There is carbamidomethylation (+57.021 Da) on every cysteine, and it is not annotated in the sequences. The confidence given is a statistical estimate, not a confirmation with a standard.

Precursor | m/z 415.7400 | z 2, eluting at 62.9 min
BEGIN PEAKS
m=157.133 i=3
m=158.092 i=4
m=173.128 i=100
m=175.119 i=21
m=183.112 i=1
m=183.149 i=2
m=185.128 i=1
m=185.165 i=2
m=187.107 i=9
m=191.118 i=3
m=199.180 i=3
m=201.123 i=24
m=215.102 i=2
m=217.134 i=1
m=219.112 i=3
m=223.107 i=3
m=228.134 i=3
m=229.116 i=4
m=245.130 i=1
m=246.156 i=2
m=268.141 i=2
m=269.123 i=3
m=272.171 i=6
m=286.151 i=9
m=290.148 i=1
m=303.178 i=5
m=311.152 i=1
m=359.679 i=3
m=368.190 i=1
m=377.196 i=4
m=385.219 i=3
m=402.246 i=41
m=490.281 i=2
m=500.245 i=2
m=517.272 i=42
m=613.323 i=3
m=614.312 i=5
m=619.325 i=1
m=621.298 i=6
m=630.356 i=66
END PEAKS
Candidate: SLLDVQR (confidence 99%)
Modified residues: none
Formula: C35H63N11O12
Share of listed intensity explained: 84%
Bond coverage: 5 of 6
Protein: Cytoskeleton protein RodZ-like C-terminal domain-containing protein (SPO2595, Q5LQ98)
Taxon: Ruegeria pomeroyi
Order not shown by the fragments: S1-L2
Fragment ions:
m/z 158.092: y1-NH3
m/z 173.128: a2
m/z 175.119: y1
m/z 183.112: b2-H2O
m/z 187.107: internal DV-CO
m/z 201.123: b2
m/z 215.102: internal DV
m/z 228.134: internal VQ
m/z 229.116: internal LD
m/z 286.151: y2-NH3
m/z 303.178: y2
m/z 385.219: y3-NH3
m/z 402.246: y3
m/z 500.245: y4-NH3
m/z 517.272: y4
m/z 630.356: y5

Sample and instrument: Species in the dataset: Alteromonas macleodii and Ruegeria pomeroyi DSS-3. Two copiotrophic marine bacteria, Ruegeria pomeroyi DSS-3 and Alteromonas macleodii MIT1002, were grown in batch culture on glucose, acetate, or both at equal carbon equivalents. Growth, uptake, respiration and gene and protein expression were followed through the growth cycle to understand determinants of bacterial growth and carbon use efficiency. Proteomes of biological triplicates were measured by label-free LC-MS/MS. Recorded for this sample: strain: DSS-3; material: cells; medium: acetate. enzyme=trypsin. Data were collected on Orbitrap Fusion.